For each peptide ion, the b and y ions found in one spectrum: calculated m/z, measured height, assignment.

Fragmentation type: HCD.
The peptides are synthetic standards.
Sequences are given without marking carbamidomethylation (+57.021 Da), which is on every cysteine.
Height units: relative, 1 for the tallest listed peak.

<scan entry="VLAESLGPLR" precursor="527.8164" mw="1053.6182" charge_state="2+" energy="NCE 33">
<x>175.12 213.16 284.20 385.26 413.24 442.28 500.27 555.36 642.39 771.44 842.47 955.56</x>
<ab>0.06 0.44 0.11 0.08 0.02 0.34 0.01 0.14 0.39 0.30 1.00 0.08</ab>
<assignment>"y(1)" "b(2)" "b(3)" "y(3)" "b(4)" "y(4)" "b(5)" "y(5)" "y(6)" "y(7)" "y(8)" "y(9)"</assignment>
</scan>

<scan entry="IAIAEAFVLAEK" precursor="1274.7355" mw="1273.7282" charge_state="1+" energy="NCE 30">
<x>185.13 276.16 298.21 347.19 369.25 460.28 498.29 559.34 569.33 706.41 716.40 777.45 815.47 906.49 928.55 977.53 999.59</x>
<ab>0.12 0.13 0.18 0.17 0.19 0.55 0.19 0.44 0.72 0.45 0.81 0.24 1.00 0.15 0.28 0.16 0.09</ab>
<assignment>"b(2)" "y(2)" "b(3)" "y(3)" "b(4)" "y(4)" "b(5)" "y(5)" "b(6)" "y(6)" "b(7)" "y(7)" "b(8)" "y(8)" "b(9)" "y(9)" "b(10)"</assignment>
</scan>

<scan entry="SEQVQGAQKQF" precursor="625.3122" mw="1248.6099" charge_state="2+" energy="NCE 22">
<x>166.09 217.08 294.14 345.14 422.24 444.21 478.74 517.27 542.77 550.30 572.27 581.80 621.34 629.29 678.36 700.33 806.42 828.38 905.48 956.48 1033.54 1084.54</x>
<ab>0.08 0.19 0.24 0.44 0.24 0.41 0.13 0.32 1.00 0.13 0.24 0.02 0.07 0.06 0.48 0.17 0.35 0.27 0.24 0.29 0.11 0.09</ab>
<assignment>"y(1)" "b(2)" "y(2)" "b(3)" "y(3)" "b(4)" "b(9)(2+)" "y(9)(2+)" "b(10)(2+)" "y(4)" "b(5)" "y(10)(2+)" "y(5)" "b(6)" "y(6)" "b(7)" "y(7)" "b(8)" "y(8)" "b(9)" "y(9)" "b(10)"</assignment>
</scan>

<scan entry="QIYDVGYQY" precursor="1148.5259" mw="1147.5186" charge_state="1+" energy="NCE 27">
<x>242.15 310.14 405.21 473.20 520.24 530.22 619.31 629.29 676.33 744.32 839.39 907.38 967.45 1020.47</x>
<ab>0.35 0.42 0.19 0.15 1.00 0.14 0.97 0.41 0.64 0.18 0.74 0.38 0.50 0.03</ab>
<assignment>"b(2)" "y(2)" "b(3)" "y(3)" "b(4)" "y(4)" "b(5)" "y(5)" "b(6)" "y(6)" "b(7)" "y(7)" "b(8)" "y(8)"</assignment>
</scan>

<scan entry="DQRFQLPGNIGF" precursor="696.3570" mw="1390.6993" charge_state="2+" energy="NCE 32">
<x>166.09 223.11 244.09 336.19 394.71 400.19 443.23 471.74 528.76 547.26 585.31 604.31 613.82 675.32 717.39 788.40 885.46 942.48 1056.52 1148.62 1169.61 1226.63</x>
<ab>0.18 0.19 0.02 0.05 0.04 0.07 0.03 0.03 0.18 0.04 0.19 0.41 0.02 0.31 0.06 1.00 0.01 0.10 0.52 0.01 0.06 0.03</ab>
<assignment>"y(1)" "y(2)" "b(2)" "y(3)" "b(6)(2+)" "b(3)" "b(7)(2+)" "b(8)(2+)" "b(9)(2+)" "b(4)" "b(10)(2+)" "y(6)" "b(11)(2+)" "b(5)" "y(7)" "b(6)" "b(7)" "b(8)" "b(9)" "y(10)" "b(10)" "b(11)"</assignment>
</scan>

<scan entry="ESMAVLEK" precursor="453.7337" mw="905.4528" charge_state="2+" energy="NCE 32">
<x>147.11 217.08 276.16 345.70 389.24 488.31 559.34 690.39 777.42</x>
<ab>0.44 0.07 0.45 0.05 0.91 0.66 1.00 0.32 0.13</ab>
<assignment>"y(1)" "b(2)" "y(2)" "y(6)(2+)" "y(3)" "y(4)" "y(5)" "y(6)" "y(7)"</assignment>
</scan>